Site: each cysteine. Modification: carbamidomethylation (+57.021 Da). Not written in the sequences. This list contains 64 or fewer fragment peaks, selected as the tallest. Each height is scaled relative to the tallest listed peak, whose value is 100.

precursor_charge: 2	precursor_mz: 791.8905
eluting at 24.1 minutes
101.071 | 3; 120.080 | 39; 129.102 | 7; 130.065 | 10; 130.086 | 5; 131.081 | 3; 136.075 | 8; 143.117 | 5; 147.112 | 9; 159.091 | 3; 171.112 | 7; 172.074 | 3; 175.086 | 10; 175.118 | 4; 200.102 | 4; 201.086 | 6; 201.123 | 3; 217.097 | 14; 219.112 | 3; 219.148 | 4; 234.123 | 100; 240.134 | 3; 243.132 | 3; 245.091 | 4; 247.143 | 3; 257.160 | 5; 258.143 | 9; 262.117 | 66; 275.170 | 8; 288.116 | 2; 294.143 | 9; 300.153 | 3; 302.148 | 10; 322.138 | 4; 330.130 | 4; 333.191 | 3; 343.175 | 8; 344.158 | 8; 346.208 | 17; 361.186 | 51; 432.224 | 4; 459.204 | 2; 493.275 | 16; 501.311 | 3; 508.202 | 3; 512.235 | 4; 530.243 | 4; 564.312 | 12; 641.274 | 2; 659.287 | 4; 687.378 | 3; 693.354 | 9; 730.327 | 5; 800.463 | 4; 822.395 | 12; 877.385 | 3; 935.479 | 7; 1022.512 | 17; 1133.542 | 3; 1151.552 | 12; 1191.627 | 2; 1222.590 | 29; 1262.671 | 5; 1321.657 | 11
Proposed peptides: {"NFVAESIEEAFAQK": "tentative, 50%", "NFVAESLEEAFAQK": "tentative, 50%"}
Neutral mass: 1581.766 Da
What each peak is for the leading candidate:
mz,ion
101.071,imm Q
120.080,imm F
129.102,y1-18
130.086,y1-17
143.117,int VA-28
147.112,y1
171.112,int VA
200.102,int AQ
201.086,int AE
201.123,int SI
219.112,int AF
219.148,int FV-28
234.123,a2
243.132,int IE
245.091,b2-17
247.143,int FV
257.160,y2-18
258.143,y2-17
262.117,b2
275.170,y2
288.116,int AES
300.153,int VAE
330.130,int EEA
333.191,a3
343.175,b3-18
344.158,b3-17
346.208,y3
361.186,b3
432.224,b4
459.204,int ESIE
493.275,y4
564.312,y5
693.354,y6
822.395,y7
935.479,y8
1022.512,y9
1133.542,y10-18
1151.552,y10
1222.590,y11
1321.657,y12

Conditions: Enzyme used for proteolysis: trypsin. The instrument was Q Exactive HF, and the fragmentation method was HCD.